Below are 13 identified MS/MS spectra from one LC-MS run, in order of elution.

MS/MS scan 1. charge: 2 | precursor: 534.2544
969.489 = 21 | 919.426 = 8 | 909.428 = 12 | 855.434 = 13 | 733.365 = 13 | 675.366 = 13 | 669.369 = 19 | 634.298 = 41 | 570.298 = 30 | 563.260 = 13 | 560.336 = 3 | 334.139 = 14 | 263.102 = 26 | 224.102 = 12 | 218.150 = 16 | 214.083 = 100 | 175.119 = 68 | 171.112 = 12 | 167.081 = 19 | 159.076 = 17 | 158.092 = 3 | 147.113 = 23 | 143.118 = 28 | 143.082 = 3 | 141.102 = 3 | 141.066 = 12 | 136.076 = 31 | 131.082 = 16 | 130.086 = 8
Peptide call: FDAVAM(+15.99)SPGR selected as M+1 (95%)
Mods: oxidation on M6 | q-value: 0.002 | Stretches of unproven order: M6-G9
Fragment ions:
| m/z | ion |
|---|---|
| 175.119 | y(1) |
| 563.260 | y(5) |
| 634.298 | y(6) |
| 733.365 | y(7) |
| 919.426 | y(9) |
| 263.102 | b(2) |
| 334.139 | b(3) |
| 158.092 | y(1)-NH3 |
| 570.298 | y(6)-CH4SO |
| 669.369 | y(7)-CH4SO |
| 855.434 | y(9)-CH4SO |

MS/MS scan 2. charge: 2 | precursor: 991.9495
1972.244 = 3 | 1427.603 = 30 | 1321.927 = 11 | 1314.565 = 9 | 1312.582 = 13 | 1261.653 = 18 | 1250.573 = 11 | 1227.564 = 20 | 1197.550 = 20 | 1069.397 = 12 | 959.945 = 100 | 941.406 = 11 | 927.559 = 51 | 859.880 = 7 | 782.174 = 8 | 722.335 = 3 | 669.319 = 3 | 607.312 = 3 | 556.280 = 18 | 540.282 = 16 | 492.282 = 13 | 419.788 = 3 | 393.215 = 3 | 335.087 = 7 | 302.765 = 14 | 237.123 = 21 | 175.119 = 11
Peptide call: TYKFEGEARDN(+0.98)DYM(+15.99)VK (98%)
Mods: deamidation on N11 and oxidation on M14 | Precursor mass error: +5.9 ppm | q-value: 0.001 | Stretches of unproven order: G6-D10, Y13-K16
Fragment ions:
| m/z | ion |
|---|---|
| 556.280 | y(4) |
| 1314.565 | y(11) |
| 859.880 | y(14)^2+ |
| 941.406 | y(15)^2+ |
| 393.215 | b(3) |
| 540.282 | b(4) |
| 669.319 | b(5) |
| 1197.550 | b(10) |
| 1312.582 | b(11) |
| 1427.603 | b(12) |
| 492.282 | y(4)-CH4SO |
| 607.312 | y(5)-CH4SO |
| 722.335 | y(6)-CH4SO |
| 237.123 | a(2) |
| 959.945 | prec-CH4SO^2+ |

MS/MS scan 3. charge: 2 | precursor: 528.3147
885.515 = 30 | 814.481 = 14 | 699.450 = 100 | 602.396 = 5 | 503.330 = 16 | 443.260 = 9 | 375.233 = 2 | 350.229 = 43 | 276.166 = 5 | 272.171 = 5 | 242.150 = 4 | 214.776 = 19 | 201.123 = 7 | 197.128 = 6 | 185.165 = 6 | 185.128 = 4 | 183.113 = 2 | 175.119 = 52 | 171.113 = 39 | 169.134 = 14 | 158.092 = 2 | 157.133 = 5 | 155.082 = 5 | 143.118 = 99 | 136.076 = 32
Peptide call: GIADPVKVTR (99%)
Mods: none | Precursor mass error: +1.3 ppm | Stretches of unproven order: G1-I2
Fragment ions:
| m/z | ion |
|---|---|
| 175.119 | y(1) |
| 276.166 | y(2) |
| 375.233 | y(3) |
| 503.330 | y(4) |
| 602.396 | y(5) |
| 699.450 | y(6) |
| 350.229 | y(6)^2+ |
| 814.481 | y(7) |
| 885.515 | y(8) |
| 443.260 | y(8)^2+ |
| 171.113 | b(2) |
| 242.150 | b(3) |
| 158.092 | y(1)-NH3 |
| 143.118 | a(2) |
| 157.133 | int. IA-CO |
| 169.134 | int. PV-CO |
| 183.113 | int. VT-H2O |
| 185.128 | int. IA |
| 197.128 | int. PV |
| 201.123 | int. VT |

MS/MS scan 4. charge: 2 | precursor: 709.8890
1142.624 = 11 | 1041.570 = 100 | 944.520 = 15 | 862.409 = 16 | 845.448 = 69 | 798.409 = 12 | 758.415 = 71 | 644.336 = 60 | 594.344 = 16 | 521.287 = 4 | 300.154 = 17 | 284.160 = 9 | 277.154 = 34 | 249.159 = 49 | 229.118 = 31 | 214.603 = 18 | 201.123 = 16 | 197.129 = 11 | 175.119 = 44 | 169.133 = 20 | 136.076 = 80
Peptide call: YLTPVSPIGTTNR (99%)
Mods: none | Precursor mass error: +4.9 ppm | Stretches of unproven order: Y1-L2, S6-P7, I8-N12
Fragment ions:
| m/z | ion |
|---|---|
| 175.119 | y(1) |
| 845.448 | y(8) |
| 944.520 | y(9) |
| 1041.570 | y(10) |
| 521.287 | y(10)^2+ |
| 1142.624 | y(11) |
| 277.154 | b(2) |
| 758.415 | b(7) |
| 644.336 | y(6)-NH3 |
| 249.159 | a(2) |
| 169.133 | int. PV-CO |
| 197.129 | int. PV |
| 284.160 | int. PVS |
| 136.076 | immonium Y |

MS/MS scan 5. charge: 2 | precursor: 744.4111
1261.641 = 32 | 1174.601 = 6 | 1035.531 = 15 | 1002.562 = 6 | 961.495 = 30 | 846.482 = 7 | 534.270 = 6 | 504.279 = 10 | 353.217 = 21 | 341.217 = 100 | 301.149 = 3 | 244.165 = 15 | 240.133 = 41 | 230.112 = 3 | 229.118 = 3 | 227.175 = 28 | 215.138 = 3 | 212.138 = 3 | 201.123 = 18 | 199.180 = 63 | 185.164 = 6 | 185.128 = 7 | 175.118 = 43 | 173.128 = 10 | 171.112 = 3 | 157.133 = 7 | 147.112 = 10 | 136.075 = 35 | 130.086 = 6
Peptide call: ILSGGVDSAALYPPK (85%)
Mods: none | Precursor mass error: +3.0 ppm | Stretches of unproven order: G4-V6, D7-L11
Fragment ions:
| m/z | ion |
|---|---|
| 147.112 | y(1) |
| 244.165 | y(2) |
| 341.217 | y(3) |
| 504.279 | y(4) |
| 961.495 | y(9) |
| 1174.601 | y(12) |
| 1261.641 | y(13) |
| 227.175 | b(2) |
| 130.086 | y(1)-NH3 |
| 353.217 | b(4)-H2O |
| 199.180 | a(2) |
| 157.133 | int. AL-CO |
| 173.128 | int. LS-CO |
| 185.128 | int. AL |
| 201.123 | int. LS |
| 230.112 | int. SAA |
| 301.149 | int. SGGV |
| 136.075 | immonium Y |

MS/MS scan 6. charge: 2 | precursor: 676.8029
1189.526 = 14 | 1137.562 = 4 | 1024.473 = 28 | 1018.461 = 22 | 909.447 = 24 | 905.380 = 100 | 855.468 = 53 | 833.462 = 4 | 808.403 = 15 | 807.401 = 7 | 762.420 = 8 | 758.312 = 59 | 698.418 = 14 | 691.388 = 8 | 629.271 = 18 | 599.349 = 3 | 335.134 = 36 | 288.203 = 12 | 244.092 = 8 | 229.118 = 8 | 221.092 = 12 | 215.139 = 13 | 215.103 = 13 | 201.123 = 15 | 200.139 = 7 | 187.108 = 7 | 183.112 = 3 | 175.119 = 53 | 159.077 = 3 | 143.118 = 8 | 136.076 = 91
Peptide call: YGNLFEM(+31.99)YQR (85%)
Mods: dioxidation on M7 | Precursor mass error: +3.4 ppm | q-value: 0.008 | Stretches of unproven order: M7-Q9
Fragment ions:
| m/z | ion |
|---|---|
| 175.119 | y(1) |
| 629.271 | y(4) |
| 758.312 | y(5) |
| 905.380 | y(6) |
| 1018.461 | y(7) |
| 1189.526 | y(9) |
| 221.092 | b(2) |
| 335.134 | b(3) |
| 136.076 | immonium Y |

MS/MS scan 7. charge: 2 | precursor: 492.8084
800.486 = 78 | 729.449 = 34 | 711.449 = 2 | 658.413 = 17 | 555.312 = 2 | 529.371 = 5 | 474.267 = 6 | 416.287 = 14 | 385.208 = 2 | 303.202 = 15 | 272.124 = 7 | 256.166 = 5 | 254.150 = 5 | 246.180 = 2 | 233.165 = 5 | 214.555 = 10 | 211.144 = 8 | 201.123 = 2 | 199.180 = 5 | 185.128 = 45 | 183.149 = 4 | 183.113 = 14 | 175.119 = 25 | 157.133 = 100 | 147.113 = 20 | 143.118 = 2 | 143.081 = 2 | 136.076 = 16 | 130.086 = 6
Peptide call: ALAQ(+0.98)RLRR (95%)
Mods: deamidation on Q4 | Precursor mass error: +3.4 ppm | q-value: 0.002 | Stretches of unproven order: A1-L2, R5-R7
Fragment ions:
| m/z | ion |
|---|---|
| 175.119 | y(1) |
| 729.449 | y(5) |
| 800.486 | y(6) |
| 185.128 | b(2) |
| 256.166 | b(3) |
| 385.208 | b(4) |
| 157.133 | a(2) |

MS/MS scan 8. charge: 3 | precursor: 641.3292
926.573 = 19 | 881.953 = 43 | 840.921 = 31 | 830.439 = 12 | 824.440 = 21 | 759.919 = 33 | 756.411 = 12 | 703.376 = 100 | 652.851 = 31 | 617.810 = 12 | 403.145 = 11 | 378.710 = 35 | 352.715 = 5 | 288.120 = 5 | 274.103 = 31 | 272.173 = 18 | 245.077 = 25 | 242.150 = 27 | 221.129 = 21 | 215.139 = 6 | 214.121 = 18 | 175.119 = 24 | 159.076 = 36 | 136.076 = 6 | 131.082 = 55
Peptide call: SADEITGEVVTDYLRPR selected as M+1 (99%)
Mods: none | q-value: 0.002 | Stretches of unproven order: S1-A2, G7-D12, Y13-R15
Fragment ions:
| m/z | ion |
|---|---|
| 175.119 | y(1) |
| 272.173 | y(2) |
| 352.715 | y(5)^2+ |
| 652.851 | y(11)^2+ |
| 703.376 | y(12)^2+ |
| 759.919 | y(13)^2+ |
| 824.440 | y(14)^2+ |
| 881.953 | y(15)^2+ |
| 159.076 | b(2) |
| 274.103 | b(3) |
| 403.145 | b(4) |
| 131.082 | a(2) |
| 215.139 | int. IT |
| 245.077 | int. DE |
| 288.120 | int. TGE |
| 136.076 | immonium Y |

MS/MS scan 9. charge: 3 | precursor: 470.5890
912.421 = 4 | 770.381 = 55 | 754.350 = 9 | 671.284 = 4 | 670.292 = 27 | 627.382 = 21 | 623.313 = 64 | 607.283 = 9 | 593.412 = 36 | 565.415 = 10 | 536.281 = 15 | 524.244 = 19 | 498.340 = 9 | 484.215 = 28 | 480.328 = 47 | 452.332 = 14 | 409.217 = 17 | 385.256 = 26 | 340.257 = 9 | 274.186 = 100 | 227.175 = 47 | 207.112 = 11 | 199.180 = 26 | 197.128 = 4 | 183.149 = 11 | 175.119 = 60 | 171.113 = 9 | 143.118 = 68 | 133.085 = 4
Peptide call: N(+0.98)RPDWIEIPLR (95%)
Mods: deamidation on N1 | Precursor mass error: -0.8 ppm | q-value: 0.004 | Stretches of unproven order: N1-D4, P9-L10
Fragment ions:
| m/z | ion |
|---|---|
| 175.119 | y(1) |
| 385.256 | y(3) |
| 498.340 | y(4) |
| 627.382 | y(5) |
| 484.215 | b(4) |
| 670.292 | b(5) |
| 912.421 | b(7) |
| 480.328 | y(4)-H2O |

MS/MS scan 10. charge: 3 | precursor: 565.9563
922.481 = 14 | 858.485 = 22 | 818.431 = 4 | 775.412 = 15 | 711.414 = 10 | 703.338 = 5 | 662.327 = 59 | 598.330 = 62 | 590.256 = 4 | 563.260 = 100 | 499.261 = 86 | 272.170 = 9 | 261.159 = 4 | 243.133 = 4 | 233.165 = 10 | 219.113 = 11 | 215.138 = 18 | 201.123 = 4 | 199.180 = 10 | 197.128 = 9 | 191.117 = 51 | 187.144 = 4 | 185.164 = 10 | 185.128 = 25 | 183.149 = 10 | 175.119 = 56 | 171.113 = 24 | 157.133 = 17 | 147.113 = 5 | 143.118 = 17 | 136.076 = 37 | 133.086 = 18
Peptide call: AFEGANIAFLVGSM(+15.99)PR (99%)
Mods: oxidation on M14 | Precursor mass error: +1.2 ppm | Stretches of unproven order: A1-F2, E3-N6, G12-M14
Fragment ions:
| m/z | ion |
|---|---|
| 175.119 | y(1) |
| 272.170 | y(2) |
| 563.260 | y(5) |
| 662.327 | y(6) |
| 775.412 | y(7) |
| 922.481 | y(8) |
| 219.113 | b(2) |
| 590.256 | b(6) |
| 703.338 | b(7) |
| 499.261 | y(5)-CH4SO |
| 598.330 | y(6)-CH4SO |
| 711.414 | y(7)-CH4SO |
| 858.485 | y(8)-CH4SO |
| 191.117 | a(2) |
| 157.133 | int. IA-CO |
| 185.128 | int. IA |
| 233.165 | int. FL-CO |
| 261.159 | int. FL |

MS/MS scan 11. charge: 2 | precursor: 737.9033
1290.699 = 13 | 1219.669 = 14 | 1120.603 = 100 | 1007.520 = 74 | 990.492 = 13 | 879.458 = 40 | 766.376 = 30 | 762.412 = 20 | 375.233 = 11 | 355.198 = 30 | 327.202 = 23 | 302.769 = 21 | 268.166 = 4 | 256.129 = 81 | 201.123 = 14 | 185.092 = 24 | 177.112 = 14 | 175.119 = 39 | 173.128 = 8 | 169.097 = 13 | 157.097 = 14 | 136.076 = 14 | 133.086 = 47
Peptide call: SPAVLQLIM(+31.99)DSLR (90%)
Mods: dioxidation on M9 | Precursor mass error: +4.0 ppm | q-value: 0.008 | Stretches of unproven order: S1-P2, I8-D10, S11-L12
Fragment ions:
| m/z | ion |
|---|---|
| 175.119 | y(1) |
| 375.233 | y(3) |
| 766.376 | y(6) |
| 879.458 | y(7) |
| 1007.520 | y(8) |
| 1120.603 | y(9) |
| 1219.669 | y(10) |
| 1290.699 | y(11) |
| 185.092 | b(2) |
| 256.129 | b(3) |
| 355.198 | b(4) |
| 990.492 | y(8)-NH3 |
| 157.097 | a(2) |
| 327.202 | a(4) |
| 169.097 | int. PA |
| 173.128 | int. SL-CO |
| 201.123 | int. SL |
| 268.166 | int. PAV |

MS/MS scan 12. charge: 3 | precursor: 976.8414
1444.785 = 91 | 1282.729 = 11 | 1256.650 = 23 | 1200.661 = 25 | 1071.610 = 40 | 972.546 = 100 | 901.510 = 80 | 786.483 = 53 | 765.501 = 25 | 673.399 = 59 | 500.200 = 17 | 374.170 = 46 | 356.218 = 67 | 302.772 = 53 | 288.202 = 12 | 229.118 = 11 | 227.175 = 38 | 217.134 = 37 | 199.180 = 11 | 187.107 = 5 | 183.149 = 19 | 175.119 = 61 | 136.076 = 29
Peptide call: LLEVPSAEDGEELTPFEVADLSQGLLR selected as M+1 (90%)
Mods: none | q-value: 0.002 | Stretches of unproven order: V4-T14, P15-F16, S22-L25
Fragment ions:
| m/z | ion |
|---|---|
| 175.119 | y(1) |
| 288.202 | y(2) |
| 673.399 | y(6) |
| 786.483 | y(7) |
| 901.510 | y(8) |
| 972.546 | y(9) |
| 1071.610 | y(10) |
| 1200.661 | y(11) |
| 1444.785 | y(13) |
| 227.175 | b(2) |
| 356.218 | b(3) |
| 199.180 | a(2) |
| 229.118 | int. EV |
| 374.170 | int. PFE |
| 500.200 | int. PSAED |

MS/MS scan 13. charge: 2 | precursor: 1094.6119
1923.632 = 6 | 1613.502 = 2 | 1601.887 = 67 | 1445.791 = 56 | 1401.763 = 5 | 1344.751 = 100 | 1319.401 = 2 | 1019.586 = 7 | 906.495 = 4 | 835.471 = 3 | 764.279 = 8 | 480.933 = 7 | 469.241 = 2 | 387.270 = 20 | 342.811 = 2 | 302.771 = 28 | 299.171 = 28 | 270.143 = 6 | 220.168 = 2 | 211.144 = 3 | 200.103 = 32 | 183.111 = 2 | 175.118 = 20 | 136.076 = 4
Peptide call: AQVSTVGVTPEVLAYAVDLVR selected as M+1 (99%)
Mods: none | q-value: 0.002 | Stretches of unproven order: A1-Q2, S4-V6, G7-V8, P10-V12, Y15-D18, L19-V20
Fragment ions:
| m/z | ion |
|---|---|
| 175.118 | y(1) |
| 387.270 | y(3) |
| 835.471 | y(7) |
| 906.495 | y(8) |
| 1019.586 | y(9) |
| 1344.751 | y(12) |
| 1445.791 | y(13) |
| 1601.887 | y(15) |
| 200.103 | b(2) |
| 299.171 | b(3) |
| 469.241 | b(5)-H2O |
| 136.076 | immonium Y |

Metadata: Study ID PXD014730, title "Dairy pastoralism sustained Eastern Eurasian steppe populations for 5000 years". Sample conditions: organism: Homo sapiens (ancient); material: dental calculus; extract: demineralized, SP3 protein extraction. enzyme=trypsin. The data come from Q Exactive.